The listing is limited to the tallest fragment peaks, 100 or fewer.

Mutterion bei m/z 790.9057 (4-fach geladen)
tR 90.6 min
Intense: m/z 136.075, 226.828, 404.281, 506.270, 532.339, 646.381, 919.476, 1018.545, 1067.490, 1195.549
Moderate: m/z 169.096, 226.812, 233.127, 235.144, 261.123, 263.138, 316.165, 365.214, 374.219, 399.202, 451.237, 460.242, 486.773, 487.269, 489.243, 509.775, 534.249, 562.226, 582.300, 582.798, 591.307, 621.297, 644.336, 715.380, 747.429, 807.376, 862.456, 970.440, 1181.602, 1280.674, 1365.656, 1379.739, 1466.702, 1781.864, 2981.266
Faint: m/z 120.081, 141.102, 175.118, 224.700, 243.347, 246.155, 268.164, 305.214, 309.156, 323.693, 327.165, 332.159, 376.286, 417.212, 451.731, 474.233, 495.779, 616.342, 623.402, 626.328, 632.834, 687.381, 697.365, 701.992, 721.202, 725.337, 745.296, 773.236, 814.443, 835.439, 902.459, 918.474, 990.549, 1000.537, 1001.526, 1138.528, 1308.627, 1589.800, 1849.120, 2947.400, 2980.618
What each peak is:
y1+: 175.118
y2+: 246.155
y4+: 506.270
y5+: 621.297
y6+: 807.376
y7+: 970.440
y8+: 1067.490
y8++: 534.249
y9+: 1138.528
y10+: 1195.549
y11+: 1308.627
y12+: 1365.656
y13+: 1466.702
y16+: 1781.864
b1+: 404.281
b2+: 532.339
b3+: 646.381
b4+: 747.429
b5+: 862.456
b6+: 919.476
b7+: 1018.545
b8+: 1181.602
b9+: 1280.674
b10+: 1379.739
y4-NH3+: 489.243
y13-NH3++: 725.337
b6-NH3+: 902.459
b7-H2O+: 1000.537
b7-NH3+: 1001.526
a1+: 376.286
a7+: 990.549
int PA-CO: 141.102
int PA: 169.096
int PY-CO: 233.127
int VY-CO: 235.144
int PY: 261.123
int VY: 263.138
int VPA: 268.164
int PAF: 316.165
int APY: 332.159
int PAFT: 417.212
int PAFTG: 474.233
int PYWD: 562.226
Imm-F: 120.081
Imm-Y: 136.075
tag ion: 305.214
Shortlist:
- [TMTpro]-VQNTN[Deamidated]GVYVVPAFTGLGAPYWDPYAR (0.99)
Formula: C142[13C]7H215N33[15N]2O41
Bonds covered: 22 of 25
Observed mass: 3159.594 Da

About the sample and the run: The sample was digested using trypsin. Data acquired on Orbitrap Fusion Lumos.